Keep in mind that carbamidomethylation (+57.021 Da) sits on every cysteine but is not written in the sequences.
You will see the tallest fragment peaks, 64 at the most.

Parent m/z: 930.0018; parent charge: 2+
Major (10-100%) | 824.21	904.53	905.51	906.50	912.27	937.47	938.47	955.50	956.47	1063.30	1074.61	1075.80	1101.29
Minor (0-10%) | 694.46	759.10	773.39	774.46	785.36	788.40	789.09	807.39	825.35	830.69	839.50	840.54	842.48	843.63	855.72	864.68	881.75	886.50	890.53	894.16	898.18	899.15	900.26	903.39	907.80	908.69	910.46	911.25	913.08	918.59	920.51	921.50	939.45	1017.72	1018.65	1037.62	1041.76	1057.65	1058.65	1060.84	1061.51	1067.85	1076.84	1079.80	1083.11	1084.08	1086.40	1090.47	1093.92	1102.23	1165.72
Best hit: VLASGDNQGIPIM(+15.99)SSIKL (0.90)
Modified residues: oxidation on M13; Monoisotopic mass: 1857.9870 Da; Error: +1.1 ppm; Explained intensity: 50%; From protein: Phosphatidylcholine-sterol acyltransferase (LCAT, P04180); Species: Homo sapiens
Assignments:
| m/z | ion |
|---|---|
| 694.46 | y6 |
| 807.39 | y7 |
| 904.53 | y8 |
| 1074.61 | y10 |
| 785.36 | b8 |
| 842.48 | b9 |
| 955.50 | b10 |
| 1165.72 | b12 |
| 937.47 | b10-H2O |
| 938.47 | b10-NH3 |
| 824.21 | y16 2+ or b9-H2O |
| 905.51 | y8 M+1 |
| 939.45 | b10-NH3 M+1 |
| 956.47 | b10 M+1 |

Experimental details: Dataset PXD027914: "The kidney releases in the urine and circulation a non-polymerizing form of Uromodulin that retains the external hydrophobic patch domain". The biological source of the sample is Homo sapiens. Experimental condition: method: Orbitrap Fusion Lumos, chymotrypsin digest, CID. Protein digestion was performed with chymotrypsin. Ions fragmented via CID. Fragment m/z values are accurate only to about 0.5.